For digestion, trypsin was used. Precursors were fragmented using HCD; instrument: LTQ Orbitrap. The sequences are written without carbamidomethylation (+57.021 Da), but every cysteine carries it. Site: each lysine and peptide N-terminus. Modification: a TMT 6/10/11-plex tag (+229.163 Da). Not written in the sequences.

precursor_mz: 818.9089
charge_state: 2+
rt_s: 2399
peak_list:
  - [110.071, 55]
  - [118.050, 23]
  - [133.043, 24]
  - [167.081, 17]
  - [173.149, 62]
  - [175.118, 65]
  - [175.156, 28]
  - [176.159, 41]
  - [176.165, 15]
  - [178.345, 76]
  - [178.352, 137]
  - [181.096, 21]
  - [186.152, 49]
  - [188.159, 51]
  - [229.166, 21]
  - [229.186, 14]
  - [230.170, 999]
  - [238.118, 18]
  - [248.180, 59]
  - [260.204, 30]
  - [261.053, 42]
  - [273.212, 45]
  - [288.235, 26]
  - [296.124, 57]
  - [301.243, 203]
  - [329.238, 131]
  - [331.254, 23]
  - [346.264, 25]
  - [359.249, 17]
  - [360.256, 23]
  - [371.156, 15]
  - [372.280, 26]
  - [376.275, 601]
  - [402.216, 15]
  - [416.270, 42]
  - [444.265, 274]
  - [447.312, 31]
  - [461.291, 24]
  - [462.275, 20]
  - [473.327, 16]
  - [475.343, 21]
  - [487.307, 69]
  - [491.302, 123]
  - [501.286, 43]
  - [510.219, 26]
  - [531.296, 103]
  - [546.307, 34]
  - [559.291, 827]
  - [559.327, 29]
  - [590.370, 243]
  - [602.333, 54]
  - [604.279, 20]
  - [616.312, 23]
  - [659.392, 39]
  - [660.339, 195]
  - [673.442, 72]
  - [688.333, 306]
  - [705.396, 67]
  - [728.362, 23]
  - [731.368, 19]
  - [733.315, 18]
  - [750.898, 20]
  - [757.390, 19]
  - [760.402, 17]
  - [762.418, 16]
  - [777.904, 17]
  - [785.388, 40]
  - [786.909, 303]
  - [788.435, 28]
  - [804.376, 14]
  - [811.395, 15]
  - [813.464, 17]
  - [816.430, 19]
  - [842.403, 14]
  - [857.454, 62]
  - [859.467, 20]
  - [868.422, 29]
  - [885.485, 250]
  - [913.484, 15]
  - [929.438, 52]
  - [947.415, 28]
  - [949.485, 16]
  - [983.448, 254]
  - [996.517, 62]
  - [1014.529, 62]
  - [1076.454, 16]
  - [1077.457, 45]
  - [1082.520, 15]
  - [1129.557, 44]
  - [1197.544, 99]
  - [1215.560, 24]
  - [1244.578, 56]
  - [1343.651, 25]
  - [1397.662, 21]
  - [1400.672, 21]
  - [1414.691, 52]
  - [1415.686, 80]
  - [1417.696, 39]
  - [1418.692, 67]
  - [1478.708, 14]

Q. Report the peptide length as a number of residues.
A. A total of 10 residues.

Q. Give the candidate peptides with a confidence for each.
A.
- VDDEPM[Oxidation]DVDK (prob. 99%)

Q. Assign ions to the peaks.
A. 376.275 = y1, 491.302 = y2, 590.370 = y3, 705.396 = y4, 949.485 = y6, 329.238 = b1, 444.265 = b2, 559.291 = b3, 688.333 = b4, 785.388 = b5, 359.249 = y1-17, 788.435 = y5-64, 885.485 = y6-64, 1014.529 = y7-64, 1129.557 = y8-64, 1244.578 = y9-64, 868.422 = b6-64, 983.448 = b7-64, 1082.520 = b8-64, 1197.544 = b9-64, 301.243 = a1, 416.270 = a2, 531.296 = a3, 660.339 = a4, 757.390 = a5, 786.909 = precursor-64^2, 230.170 = tag ion

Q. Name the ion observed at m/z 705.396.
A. That's y4 at m/z 705.396, in other words the last 4 residues (DVDK), charge 1+.

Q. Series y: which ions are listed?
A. y1, y2, y3, y4 and y6.

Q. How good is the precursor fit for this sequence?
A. Computed m/z 818.9107, giving -2.1 ppm error.